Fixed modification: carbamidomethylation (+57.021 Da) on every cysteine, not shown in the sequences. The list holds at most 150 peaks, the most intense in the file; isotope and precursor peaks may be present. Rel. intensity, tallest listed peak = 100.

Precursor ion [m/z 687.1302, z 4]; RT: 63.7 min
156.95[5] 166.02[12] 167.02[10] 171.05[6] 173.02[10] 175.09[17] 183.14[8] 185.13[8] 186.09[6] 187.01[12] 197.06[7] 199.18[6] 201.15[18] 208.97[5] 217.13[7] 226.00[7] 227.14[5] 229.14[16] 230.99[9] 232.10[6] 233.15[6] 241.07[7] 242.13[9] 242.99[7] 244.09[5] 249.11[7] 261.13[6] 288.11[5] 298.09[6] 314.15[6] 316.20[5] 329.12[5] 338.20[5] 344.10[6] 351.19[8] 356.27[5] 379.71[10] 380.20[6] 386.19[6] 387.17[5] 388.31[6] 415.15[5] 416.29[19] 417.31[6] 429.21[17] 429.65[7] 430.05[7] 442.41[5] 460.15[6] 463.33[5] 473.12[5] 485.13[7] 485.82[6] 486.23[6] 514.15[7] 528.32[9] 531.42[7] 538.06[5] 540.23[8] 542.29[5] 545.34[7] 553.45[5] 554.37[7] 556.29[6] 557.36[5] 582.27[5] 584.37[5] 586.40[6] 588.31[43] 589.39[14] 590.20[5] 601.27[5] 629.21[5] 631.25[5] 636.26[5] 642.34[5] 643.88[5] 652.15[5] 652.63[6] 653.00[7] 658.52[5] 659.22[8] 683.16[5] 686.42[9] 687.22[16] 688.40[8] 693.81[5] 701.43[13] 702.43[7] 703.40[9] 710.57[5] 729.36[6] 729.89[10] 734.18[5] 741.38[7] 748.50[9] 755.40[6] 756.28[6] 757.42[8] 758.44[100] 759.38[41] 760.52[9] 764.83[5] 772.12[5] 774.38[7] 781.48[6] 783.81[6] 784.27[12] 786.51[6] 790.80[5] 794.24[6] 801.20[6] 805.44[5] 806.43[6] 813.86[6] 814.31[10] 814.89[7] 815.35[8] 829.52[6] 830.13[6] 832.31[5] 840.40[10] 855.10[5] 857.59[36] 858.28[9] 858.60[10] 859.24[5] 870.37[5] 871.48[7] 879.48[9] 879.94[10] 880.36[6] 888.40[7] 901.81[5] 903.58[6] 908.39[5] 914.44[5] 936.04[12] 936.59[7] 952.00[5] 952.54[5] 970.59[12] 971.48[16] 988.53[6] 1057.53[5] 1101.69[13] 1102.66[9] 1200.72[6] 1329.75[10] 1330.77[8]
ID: QMKSEVATLTAAGKEVMLVGIGDKIR
Probability correct: 99%
Precursor error: -0.4 ppm; Matched intensity: 38%; Cleavages seen: 15 of 25; Protein match: ATP synthase F(1) complex subunit gamma, mitochondrial (ATP5F1C, P36542); Species: Homo sapiens; Measured neutral mass: 2744.492 Da; Order not shown by the fragments: Q1-V6, T8-L9, T10-G13, G22-D23
Assignments:
- 175.09: y1
- 242.13: b2-H2O
- 288.11: y2
- 351.19: y6 2+
- 379.71: y7 2+
- 416.29: y3
- 417.31: y3 isotope
- 429.21: y8 2+ or b8-H2O 2+
- 588.31: y5
- 589.39: y5 isotope
- 701.43: y6
- 702.43: y6 isotope
- 703.40: b6
- 729.89: y13 2+
- 758.44: y7
- 759.38: y7 isotope
- 774.38: b7
- 840.40: y8-NH3
- 857.59: y8
- 879.48: y17 2+ or b17-H2O 2+
- 936.04: y18 2+ or b18-H2O 2+
- 952.54: y9-H2O
- 970.59: y9
- 971.48: b9-NH3
- 988.53: b9
- 1101.69: y10
- 1102.66: y10 isotope
- 1200.72: y11
- 1329.75: y12
- 1330.77: y12 isotope

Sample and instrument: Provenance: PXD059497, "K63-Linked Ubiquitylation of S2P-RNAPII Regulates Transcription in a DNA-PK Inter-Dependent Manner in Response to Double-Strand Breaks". The origin of the sample is Homo sapiens. Experimental condition: strain: U2OS; material: cell lysate immunoprecipitate; treatment: neocarzinostatin; time: 2 h; antibody: control IgG; extract: immunoprecipitation, on-bead digestion. The protein sample was treated with trypsin for digestion. The peptide ions were fragmented by HCD; the mass spectrometer was Orbitrap Fusion Lumos. Expect fragment mass errors of up to 0.5 m/z.